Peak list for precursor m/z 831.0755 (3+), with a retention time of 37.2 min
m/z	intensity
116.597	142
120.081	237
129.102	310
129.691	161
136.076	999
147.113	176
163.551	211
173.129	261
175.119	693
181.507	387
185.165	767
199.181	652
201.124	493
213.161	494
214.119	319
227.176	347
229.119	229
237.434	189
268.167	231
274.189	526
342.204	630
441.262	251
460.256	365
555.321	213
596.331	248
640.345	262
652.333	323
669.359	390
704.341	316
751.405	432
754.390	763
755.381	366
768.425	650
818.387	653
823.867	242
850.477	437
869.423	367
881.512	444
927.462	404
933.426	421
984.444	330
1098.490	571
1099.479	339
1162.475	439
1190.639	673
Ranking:
#1 IVENVNVIIATYNDDGGPM(+15.99)GEVR 99%
Elemental formula: C106H171N29O38S
Precursor error: -0.6 ppm
Backbone bonds with an ion: 12 of 22
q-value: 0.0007
Protein: Eukaryotic translation elongation factor 2 (eEF2, P13060)
Organism: Drosophila melanogaster
Precursor neutral mass: 2490.205 Da
Residues the ladder does not order: I1-V2, N4-V5, I9-Y12, N13-D15, P18-M19, G20-E21
Peak annotations:
- 175.119: y1
- 274.189: y2
- 460.256: y4
- 704.341: y6
- 818.387: y8
- 1162.475: y11
- 213.161: b2
- 342.204: b3
- 555.321: b5
- 669.359: b6
- 768.425: b7
- 881.512: b8
- 640.345: y6-CH4SO
- 754.390: y8-CH4SO
- 984.444: y10-CH4SO
- 1098.490: y11-CH4SO
- 652.333: b6-NH3
- 751.405: b7-NH3
- 185.165: a2
- 199.181: internal II-CO
- 201.124: internal VE-CO
- 214.119: internal NV
- 227.176: internal II
- 229.119: internal VE
- 136.076: Y immonium

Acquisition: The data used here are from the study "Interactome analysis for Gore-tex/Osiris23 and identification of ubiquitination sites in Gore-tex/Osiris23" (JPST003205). Species sampled: Drosophila melanogaster. Sample conditions: strain: Schneider 2 (S2) cells; material: cultured cells; medium: Sf-900II serum-free medium. The digest was prepared with trypsin.